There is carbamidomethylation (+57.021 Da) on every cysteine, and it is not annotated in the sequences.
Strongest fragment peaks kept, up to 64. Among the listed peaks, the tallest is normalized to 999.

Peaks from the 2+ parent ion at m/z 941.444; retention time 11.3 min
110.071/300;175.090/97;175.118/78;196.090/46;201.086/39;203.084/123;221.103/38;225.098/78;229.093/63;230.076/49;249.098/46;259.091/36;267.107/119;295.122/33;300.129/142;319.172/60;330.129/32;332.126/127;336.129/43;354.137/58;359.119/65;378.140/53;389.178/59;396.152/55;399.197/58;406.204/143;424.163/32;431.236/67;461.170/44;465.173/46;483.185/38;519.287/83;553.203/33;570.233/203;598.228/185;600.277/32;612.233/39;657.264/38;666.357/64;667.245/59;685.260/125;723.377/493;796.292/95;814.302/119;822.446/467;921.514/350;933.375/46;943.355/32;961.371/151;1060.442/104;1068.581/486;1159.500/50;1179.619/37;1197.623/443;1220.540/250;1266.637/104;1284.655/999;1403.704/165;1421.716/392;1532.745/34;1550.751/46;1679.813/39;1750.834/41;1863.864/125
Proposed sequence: MAEEHSEFVVGFISGSR
Match confidence: secure
Mods: none; Monoisotopic mass: 1880.8727 Da; Cleavages seen: 15 of 16; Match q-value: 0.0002
Peak annotations:
110.071  Imm-H
175.090  a_2+
175.118  y_1+
201.086  internal-AE
203.084  b_2+
225.098  internal-HS
249.098  internal-EH-H2O
259.091  internal-EE
267.107  internal-EH
319.172  y_3+
330.129  internal-AEE
332.126  b_3+
378.140  internal-EEH-H2O
389.178  y_4-NH3+
396.152  internal-EEH
406.204  y_4+
461.170  b_4+
483.185  internal-EEHS
519.287  y_5+
570.233  a_5+
598.228  b_5+
657.264  a_6+
666.357  y_6+
667.245  b_6-H2O+
685.260  b_6+
723.377  y_7+
796.292  b_7-H2O+
814.302  b_7+
822.446  y_8+
921.514  y_9+
933.375  a_8+
943.355  b_8-H2O+
961.371  b_8+
1060.442  b_9+
1068.581  y_10+
1159.500  b_10+
1179.619  y_11-H2O+
1197.623  y_11+
1266.637  y_12-H2O+
1284.655  y_12+
1403.704  y_13-H2O+
1421.716  y_13+
1532.745  y_14-H2O+
1550.751  y_14+
1679.813  y_15+
1750.834  y_16+

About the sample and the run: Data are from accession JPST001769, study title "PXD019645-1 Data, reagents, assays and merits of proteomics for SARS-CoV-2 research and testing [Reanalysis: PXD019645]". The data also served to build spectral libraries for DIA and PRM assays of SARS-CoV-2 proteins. The sample was digested using trypsin. Which instrument? Orbitrap Fusion Lumos.